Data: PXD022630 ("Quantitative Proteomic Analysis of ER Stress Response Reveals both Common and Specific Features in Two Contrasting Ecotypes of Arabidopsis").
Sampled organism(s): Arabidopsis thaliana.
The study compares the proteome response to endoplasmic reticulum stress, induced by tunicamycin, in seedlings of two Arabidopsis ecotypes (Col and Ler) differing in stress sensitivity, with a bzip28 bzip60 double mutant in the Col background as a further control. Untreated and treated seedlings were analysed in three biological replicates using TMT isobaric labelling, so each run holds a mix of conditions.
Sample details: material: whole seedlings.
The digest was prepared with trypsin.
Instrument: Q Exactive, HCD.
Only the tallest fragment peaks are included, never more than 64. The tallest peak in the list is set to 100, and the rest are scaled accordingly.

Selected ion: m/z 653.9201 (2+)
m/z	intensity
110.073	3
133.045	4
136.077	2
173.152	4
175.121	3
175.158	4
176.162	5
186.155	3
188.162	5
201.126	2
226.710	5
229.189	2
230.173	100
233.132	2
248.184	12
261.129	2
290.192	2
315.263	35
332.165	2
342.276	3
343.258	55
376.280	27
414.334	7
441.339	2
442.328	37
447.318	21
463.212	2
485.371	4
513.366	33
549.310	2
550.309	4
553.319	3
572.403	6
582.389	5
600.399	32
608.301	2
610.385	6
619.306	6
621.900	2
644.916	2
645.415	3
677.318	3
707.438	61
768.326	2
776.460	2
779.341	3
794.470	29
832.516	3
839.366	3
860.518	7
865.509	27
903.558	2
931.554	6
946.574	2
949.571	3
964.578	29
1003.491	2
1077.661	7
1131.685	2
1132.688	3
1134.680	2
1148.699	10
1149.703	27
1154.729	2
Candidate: (+229.16)-IVASPYAK(+229.16)
P(correct): 99%
Other possibilities: none found
PTMs: a TMT 6/10/11-plex tag on the N-terminus and a TMT 6/10/11-plex tag on K8; Calculated monoisotopic mass: 1305.8062 Da; Precursor error: +14.9 ppm; Explained intensity: 79%; Bonds covered: 7 of 7; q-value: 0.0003
Explained peaks: 376.280 y(1)+; 447.318 y(2)+; 610.385 y(3)+; 707.438 y(4)+; 794.470 y(5)+; 865.509 y(6)+; 964.578 y(7)+; 343.258 b(1)+; 442.328 b(2)+; 513.366 b(3)+; 600.399 b(4)+; 860.518 b(6)+; 931.554 b(7)+; 776.460 y(5)-H2O+; 946.574 y(7)-H2O+; 582.389 b(4)-H2O+; 315.263 a(1)+; 414.334 a(2)+; 485.371 a(3)+; 572.403 a(4)+; 832.516 a(6)+; 903.558 a(7)+; 644.916 precursor-H2O++; 233.132 int. PY-CO; 261.129 int. PY; 332.165 int. PYA; 136.077 immonium Y; 230.173 whole tag; 645.415 precursor-H2O++ 13C
Looks chimeric with: (+229.16)-M(+15.99)SGSC(+57.02)ALDLC(+57.02)GVAC(+57.02)GR (3+, m/z 653.64): 175.121 y(1)+; 463.212 y(4)+; 608.301 b(4)+; 619.306 y(6)+; 768.326 b(5)+; 779.341 y(7)+; 839.366 b(6)+